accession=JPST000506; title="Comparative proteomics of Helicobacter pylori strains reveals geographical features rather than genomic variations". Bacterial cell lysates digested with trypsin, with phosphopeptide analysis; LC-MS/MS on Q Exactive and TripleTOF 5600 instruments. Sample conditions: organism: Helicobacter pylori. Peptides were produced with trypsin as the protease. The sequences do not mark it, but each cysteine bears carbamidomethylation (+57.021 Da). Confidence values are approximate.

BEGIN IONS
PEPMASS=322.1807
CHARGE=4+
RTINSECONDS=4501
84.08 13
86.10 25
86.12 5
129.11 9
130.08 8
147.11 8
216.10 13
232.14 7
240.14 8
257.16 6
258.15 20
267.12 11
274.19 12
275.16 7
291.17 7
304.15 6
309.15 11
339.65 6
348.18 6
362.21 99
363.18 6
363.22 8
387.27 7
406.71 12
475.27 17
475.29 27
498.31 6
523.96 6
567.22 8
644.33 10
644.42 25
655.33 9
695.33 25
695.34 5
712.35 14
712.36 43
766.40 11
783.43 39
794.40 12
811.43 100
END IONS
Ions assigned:
mz,ion
811.43,b(7)
362.21,y(3)
783.43,a(7)
475.29,y(4)
695.33,b(6)-NH3
258.15,y(2)-NH3
712.35,b(6)
84.08,immonium K-NH3
794.40,b(7)-NH3
655.33,b(5)
147.11,y(1)
Hits:
  KFHNQGVISQK (0.98)
Modified residues: none
Formula: C57H92N18O16
Bonds covered: 5 of 10
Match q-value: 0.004
Neutral mass: 1284.694 Da
Stretches of unproven order: K1-Q5, S9-Q10